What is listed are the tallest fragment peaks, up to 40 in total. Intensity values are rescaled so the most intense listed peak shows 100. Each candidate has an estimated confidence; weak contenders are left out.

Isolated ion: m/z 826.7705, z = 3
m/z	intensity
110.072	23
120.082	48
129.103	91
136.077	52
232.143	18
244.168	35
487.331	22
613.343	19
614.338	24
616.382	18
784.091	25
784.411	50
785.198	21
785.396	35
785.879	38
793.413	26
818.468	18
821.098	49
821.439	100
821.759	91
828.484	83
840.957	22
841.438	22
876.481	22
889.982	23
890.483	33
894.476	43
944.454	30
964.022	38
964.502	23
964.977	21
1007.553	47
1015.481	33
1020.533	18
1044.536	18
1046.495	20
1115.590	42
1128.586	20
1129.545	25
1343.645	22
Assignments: y4 at 487.331, y4(2+) at 244.168, y5 at 616.382, y7 at 894.476, y8 at 1007.553, b9 at 1015.481, b12 at 1343.645, y1-18 at 129.103, b14-17(2+) at 784.411, precursor-17(3+) at 821.098, Y immonium at 136.077, precursor-17(3+) M+1 at 821.439
ID: ERVIDESDALTNKLYDEIRAK
Reliability: probable
Next best: none found
Chemical formula: C106H176N30O38 | Share of listed intensity explained: 40% | Bond coverage: 6 of 20 | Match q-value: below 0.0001 | Protein's organism: Acididesulfobacillus acetoxydans | Observed mass: 2477.290 Da | Residues the ladder does not order: E1-A9, L10-N12, Y15-D16, I18-K21

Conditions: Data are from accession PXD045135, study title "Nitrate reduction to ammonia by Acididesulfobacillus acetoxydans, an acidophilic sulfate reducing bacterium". Organism(s): Acididesulfobacillus acetoxydans. Conditions of this sample: strain: DSM 29876; material: cells; medium: anoxic basal medium with glycerol and yeast extract; time: mid-exponential phase; treatment: nitrate as electron acceptor (20 mM nitrate). Cleavage enzyme: trypsin. Mass spectrometer: Orbitrap Exploris 480. Fragmentation method: HCD.